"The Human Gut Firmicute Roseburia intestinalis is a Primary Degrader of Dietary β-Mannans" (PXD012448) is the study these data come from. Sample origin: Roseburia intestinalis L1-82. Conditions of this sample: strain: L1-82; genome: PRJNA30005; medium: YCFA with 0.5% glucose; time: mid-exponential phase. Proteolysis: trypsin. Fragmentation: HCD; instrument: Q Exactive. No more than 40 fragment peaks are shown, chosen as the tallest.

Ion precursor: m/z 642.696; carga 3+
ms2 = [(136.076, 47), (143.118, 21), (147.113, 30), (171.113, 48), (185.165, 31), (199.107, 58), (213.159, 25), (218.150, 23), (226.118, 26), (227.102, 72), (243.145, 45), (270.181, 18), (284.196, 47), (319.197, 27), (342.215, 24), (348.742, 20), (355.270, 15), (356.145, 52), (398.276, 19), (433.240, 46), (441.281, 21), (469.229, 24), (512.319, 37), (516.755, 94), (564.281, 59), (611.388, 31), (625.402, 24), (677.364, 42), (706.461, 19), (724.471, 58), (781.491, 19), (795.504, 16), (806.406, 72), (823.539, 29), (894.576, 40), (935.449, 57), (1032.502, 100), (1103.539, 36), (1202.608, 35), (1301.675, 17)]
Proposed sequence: IGLVNKVVAPEELMNTAK 99%
Elemental formula: C85H148N22O26S
Monoisotopic mass: 1925.0656 Da
Matched intensity: 86%
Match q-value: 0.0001
Protein: short-chain-enoyl-CoA hydratase (crt, C7G753)
Species: Roseburia intestinalis
Neutral mass: 1925.066 Da
Order not shown by the fragments: I1-G2, V4-K6
Peak identities: y1+ (147.113), y2+ (218.150), y3+ (319.197), y4+ (433.240), y5+ (564.281), y6+ (677.364), y7+ (806.406), y8+ (935.449), y9+ (1032.502), y9++ (516.755), y10+ (1103.539), y11+ (1202.608), y12+ (1301.675), b2+ (171.113), b3+ (284.196), b6+ (625.402), b7+ (724.471), b8+ (823.539), b9+ (894.576), b7-H2O+ (706.461), a2+ (143.118), internal LV-CO (185.165), internal PE-CO (199.107), internal LV (213.159), internal PE (227.102), internal NK (243.145), internal GLV (270.181), internal VNK (342.215), internal PEE (356.145), internal KVVA (398.276), internal VNKV (441.281), internal PEEL (469.229)